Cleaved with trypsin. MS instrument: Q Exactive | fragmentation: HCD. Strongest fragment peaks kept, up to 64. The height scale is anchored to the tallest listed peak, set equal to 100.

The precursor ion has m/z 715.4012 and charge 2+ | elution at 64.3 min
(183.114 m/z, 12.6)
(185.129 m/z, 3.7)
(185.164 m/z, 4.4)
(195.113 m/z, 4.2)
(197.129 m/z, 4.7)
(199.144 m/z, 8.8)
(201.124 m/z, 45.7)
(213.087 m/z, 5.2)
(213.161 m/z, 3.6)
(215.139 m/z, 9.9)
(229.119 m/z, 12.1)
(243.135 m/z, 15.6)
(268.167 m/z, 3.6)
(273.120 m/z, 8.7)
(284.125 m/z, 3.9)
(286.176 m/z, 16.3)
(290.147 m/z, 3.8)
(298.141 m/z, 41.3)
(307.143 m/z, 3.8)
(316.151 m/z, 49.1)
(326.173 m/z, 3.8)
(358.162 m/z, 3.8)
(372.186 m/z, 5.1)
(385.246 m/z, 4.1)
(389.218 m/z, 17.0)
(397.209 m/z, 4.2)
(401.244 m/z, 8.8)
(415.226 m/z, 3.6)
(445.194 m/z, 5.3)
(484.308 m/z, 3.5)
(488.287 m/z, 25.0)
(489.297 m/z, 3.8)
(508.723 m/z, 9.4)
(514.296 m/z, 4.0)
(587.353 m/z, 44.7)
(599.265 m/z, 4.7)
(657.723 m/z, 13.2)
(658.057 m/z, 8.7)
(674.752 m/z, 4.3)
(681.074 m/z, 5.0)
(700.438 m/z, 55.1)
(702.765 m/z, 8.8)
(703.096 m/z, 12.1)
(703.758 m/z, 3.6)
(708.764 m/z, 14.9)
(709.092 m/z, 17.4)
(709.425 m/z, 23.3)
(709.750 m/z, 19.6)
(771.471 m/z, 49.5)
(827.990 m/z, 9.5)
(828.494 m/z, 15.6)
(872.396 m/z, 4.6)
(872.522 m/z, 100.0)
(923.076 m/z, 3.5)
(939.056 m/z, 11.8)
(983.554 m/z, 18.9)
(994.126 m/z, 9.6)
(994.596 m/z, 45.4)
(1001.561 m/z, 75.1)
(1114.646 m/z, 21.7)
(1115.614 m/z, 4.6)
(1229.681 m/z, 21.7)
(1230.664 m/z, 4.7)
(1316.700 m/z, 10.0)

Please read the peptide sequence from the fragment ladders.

The precursor ion at m/z 715.4012 carries charge 2+, so its neutral mass is 1428.788 Da.

y series read C-terminus first; origin at water plus a proton (19.018):
y2 290.147: +271.129 = a gap that could be D + R
y3 389.218: +99.071 = V
y4 488.287: +99.069 = V
y5 587.353: +99.066 = V
y6 700.438: +113.085 = L/I
y7 771.471: +71.033 = A
y8 872.522: +101.051 = T
y9 1001.561: +129.039 = E
y10 1114.646: +113.085 = L/I
y11 1229.681: +115.035 = D
y12 1316.700: +87.019 = S
Delta (MH+ - last y): 113.10 = L/I

b series, read from the N-terminus, beginning at a proton (1.007):
b2 201.124: +200.117 = a gap that could be L/I + S, or T + V
b3 316.151: +115.027 = D

The steps fix LSDLETALVVV[271.129 Da], where a mass stands for residues that they leave open. L stands for leucine or isoleucine, which have the same mass.

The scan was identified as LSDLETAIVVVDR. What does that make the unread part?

DR accounts for the 271.129 gap (calc. 271.128).
Peptide mass: 1428.782 Da (calculated).

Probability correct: 99%
Fragment matches:
290.147,y2+
389.218,y3+
488.287,y4+
587.353,y5+
700.438,y6+
771.471,y7+
872.522,y8+
1001.561,y9+
1114.646,y10+
1229.681,y11+
1316.700,y12+
201.124,b2+
316.151,b3+
273.120,y2-NH3+
372.186,y3-NH3+
983.554,y9-H2O+
183.114,b2-H2O+
298.141,b3-H2O+
185.129,int. AI
185.164,int. IV-CO
199.144,int. VV
213.161,int. IV
215.139,int. LE-CO
229.119,int. DL
243.135,int. LE
268.167,int. TAI-H2O
286.176,int. TAI
358.162,int. DLE
385.246,int. TAIV
445.194,int. SDLE